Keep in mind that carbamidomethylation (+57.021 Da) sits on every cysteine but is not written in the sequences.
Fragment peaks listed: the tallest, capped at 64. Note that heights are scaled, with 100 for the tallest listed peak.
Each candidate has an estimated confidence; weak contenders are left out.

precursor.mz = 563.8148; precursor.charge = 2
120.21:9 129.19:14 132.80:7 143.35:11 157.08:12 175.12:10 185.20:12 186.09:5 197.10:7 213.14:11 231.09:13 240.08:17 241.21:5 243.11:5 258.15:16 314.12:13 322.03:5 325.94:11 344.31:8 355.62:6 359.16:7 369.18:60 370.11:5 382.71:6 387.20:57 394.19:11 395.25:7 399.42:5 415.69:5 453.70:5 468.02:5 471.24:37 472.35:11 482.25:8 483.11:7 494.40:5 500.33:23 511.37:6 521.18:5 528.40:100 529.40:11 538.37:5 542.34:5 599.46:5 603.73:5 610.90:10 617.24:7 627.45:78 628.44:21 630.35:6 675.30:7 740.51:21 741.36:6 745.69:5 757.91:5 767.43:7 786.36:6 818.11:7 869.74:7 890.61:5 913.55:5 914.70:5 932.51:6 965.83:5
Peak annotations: 175.12 -> y1; 471.24 -> y5; 528.40 -> y6; 627.45 -> y7; 314.12 -> y7++; 740.51 -> y8; 157.08 -> b1; 258.15 -> b2; 387.20 -> b3; 500.33 -> b4; 599.46 -> b5; 511.37 -> y6-NH3; 240.08 -> b2-H2O; 369.18 -> b3-H2O; 482.25 -> b4-H2O; 129.19 -> a1; 359.16 -> a3; 370.11 -> b3-H2O isotope; 472.35 -> y5 isotope; 529.40 -> y6 isotope; 628.44 -> y7 isotope; 741.36 -> y8 isotope
Leading candidate: [Carbamyl]-LTEIVGPAAGR
Assignment confidence: 85%
PTMs: carbamylation on the N-terminus
Chemical formula: C48H83N15O16
Theoretical neutral mass: 1125.6142 Da
Intensity explained: 65%
Bonds covered: 7 of 10
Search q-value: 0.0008
Protein: Argininosuccinate lyase (argH, A9W714)
Position in protein: 93-103
Protein's organism: Methylorubrum extorquens
Stretches of unproven order: P7-G10

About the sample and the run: The sample was obtained from Methylorubrum extorquens PA1. Sample details: strain: PA1; material: bacterial cells. The protein sample was treated with trypsin for digestion. Mass spectrometer: Orbitrap Fusion. Fragmentation method: HCD. Fragment masses are of low resolution, good to about 0.5 m/z.